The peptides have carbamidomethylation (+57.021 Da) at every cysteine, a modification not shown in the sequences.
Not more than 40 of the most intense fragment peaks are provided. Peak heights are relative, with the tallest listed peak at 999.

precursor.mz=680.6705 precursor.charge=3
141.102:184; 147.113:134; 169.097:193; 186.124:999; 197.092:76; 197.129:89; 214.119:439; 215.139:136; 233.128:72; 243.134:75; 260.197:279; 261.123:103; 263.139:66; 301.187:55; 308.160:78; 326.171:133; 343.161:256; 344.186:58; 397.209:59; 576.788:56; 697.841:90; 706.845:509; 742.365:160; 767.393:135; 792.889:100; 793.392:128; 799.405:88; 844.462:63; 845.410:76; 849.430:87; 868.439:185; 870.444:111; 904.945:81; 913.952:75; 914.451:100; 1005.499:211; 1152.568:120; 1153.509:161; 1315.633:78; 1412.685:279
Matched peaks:
- y1 +K, 147.113
- y2 +L, 260.197
- y7, 767.393
- y8 +T, 868.439
- y9 +H, 1005.499
- y10 +F, 1152.568
- y10++, 576.788
- y11 +Y, 1315.633
- y12 +P, 1412.685
- y12++, 706.845
- y13++ +A, 742.365
- y14++ +T, 792.889
- y15++ +L, 849.430
- y16++ +E, 913.952
- b2 +NV, 214.119
- b3 +E, 343.161
- y12-H2O++, 697.841
- y16-H2O++, 904.945
- b2-NH3, 197.092
- a2, 186.124
- int(AP-CO), 141.102
- int(AP), 169.097
- int(LT-H2O), 197.129
- int(LT), 215.139
- int(PY-CO), 233.128
- int(EL), 243.134
- int(PY), 261.123
- y14++ iso1, 793.392
- y16++ iso1, 914.451
Assignment: NVELTAPYFHTGSTFDLK
Certainty: near certain
Next best: nothing close
Molecular formula: C94H138N22O29
Theoretical neutral mass: 2039.0000 Da
Cleavages seen: 12 of 17
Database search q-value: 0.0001
Protein match: Cytochrome c biogenesis protein CcsA (ccpA, A0A9W6GRS8)
Measured neutral mass: 2038.990 Da
Stretches of unproven order: N1-V2, G12-D16

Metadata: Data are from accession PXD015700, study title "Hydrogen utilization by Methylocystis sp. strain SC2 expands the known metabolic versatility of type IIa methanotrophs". The sample derives from Methylocystis hydrogenophila. Experimental condition: strain: SC2; material: cells. Digested with trypsin. For these measurements the instrument was Q Exactive.